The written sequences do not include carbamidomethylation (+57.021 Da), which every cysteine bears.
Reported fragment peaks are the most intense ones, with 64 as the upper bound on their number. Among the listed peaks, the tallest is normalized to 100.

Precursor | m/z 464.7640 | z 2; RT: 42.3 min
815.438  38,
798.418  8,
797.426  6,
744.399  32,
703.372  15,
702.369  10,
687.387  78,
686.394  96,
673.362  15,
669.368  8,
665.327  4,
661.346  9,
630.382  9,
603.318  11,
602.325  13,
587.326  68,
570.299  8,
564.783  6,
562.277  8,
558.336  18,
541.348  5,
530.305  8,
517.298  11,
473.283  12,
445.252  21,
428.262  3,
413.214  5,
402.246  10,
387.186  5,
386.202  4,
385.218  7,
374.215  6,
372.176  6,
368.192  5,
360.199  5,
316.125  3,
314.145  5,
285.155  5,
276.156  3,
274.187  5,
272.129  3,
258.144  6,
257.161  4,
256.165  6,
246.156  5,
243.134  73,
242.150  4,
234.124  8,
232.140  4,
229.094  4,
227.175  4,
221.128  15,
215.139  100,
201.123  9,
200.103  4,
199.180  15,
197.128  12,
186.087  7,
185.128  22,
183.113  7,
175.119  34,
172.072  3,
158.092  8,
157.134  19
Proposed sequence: LAAAEIQGR, probability 0.99
Modified residues: none | Chemical formula: C39H69N13O13 | Mass error: -0.4 ppm | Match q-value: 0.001 | From protein: Methylenetetrahydrofolate--tRNA-(uracil-5-)-methyltransferase TrmFO (trmFO, Q5LST0) | Neutral mass: 927.513 Da | Order taken from the database: none
Peaks accounted for: 157.134 -> a2+, 158.092 -> y1-NH3+, 175.119 -> y1+, 185.128 -> b2+, 232.140 -> y2+, 256.165 -> b3+, 360.199 -> y3+, 473.283 -> y4+, 602.325 -> y5+, 673.362 -> y6+, 744.399 -> y7+, 797.426 -> y8-H2O+, 815.438 -> y8+
Probably co-isolated: LEVGQQVR (2+, m/z 464.76): 243.134 -> b2+, 274.187 -> y2+, 402.246 -> y3+, 530.305 -> y4+, 587.326 -> y5+, 686.394 -> y6+

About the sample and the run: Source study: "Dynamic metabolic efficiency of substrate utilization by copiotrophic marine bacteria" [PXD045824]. Species listed for the study: Alteromonas macleodii and Ruegeria pomeroyi DSS-3. Sample conditions: strain: DSS-3; material: cells; medium: glucose + acetate. Protein cleavage by trypsin. Measured on Orbitrap Fusion.